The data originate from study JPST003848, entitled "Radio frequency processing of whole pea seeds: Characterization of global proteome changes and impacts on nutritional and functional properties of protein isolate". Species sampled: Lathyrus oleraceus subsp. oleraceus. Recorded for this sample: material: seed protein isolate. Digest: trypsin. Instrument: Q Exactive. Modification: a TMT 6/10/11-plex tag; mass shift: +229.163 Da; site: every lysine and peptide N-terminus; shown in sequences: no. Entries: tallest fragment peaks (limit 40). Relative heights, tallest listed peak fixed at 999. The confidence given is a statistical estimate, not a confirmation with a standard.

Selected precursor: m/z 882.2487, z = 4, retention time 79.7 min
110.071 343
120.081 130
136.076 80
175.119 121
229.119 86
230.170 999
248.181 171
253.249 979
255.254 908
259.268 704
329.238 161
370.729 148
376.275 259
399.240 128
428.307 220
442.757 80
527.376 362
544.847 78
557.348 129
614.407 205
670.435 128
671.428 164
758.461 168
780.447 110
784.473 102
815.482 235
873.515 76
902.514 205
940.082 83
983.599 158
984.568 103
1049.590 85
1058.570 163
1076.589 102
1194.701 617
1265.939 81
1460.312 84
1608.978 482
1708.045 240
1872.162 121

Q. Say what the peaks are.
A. [(110.071, "imm(H)"), (120.081, "imm(F)"), (175.119, "y1"), (229.119, "internal VE"), (230.170, "cleaved tag"), (329.238, "b1"), (428.307, "b2"), (527.376, "b3"), (614.407, "b4"), (671.428, "b5"), (758.461, "b6"), (815.482, "b7"), (902.514, "b8"), (984.568, "y8"), (1058.570, "b10-H2O"), (1194.701, "y10"), (1608.978, "y12"), (1708.045, "y13")]

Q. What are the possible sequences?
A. VVVSGSGSSSVEEQSGLVGKPLAEVIHLFR
P(correct): 0.99

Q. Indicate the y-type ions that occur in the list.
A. y1, y8, y10, y12 and y13.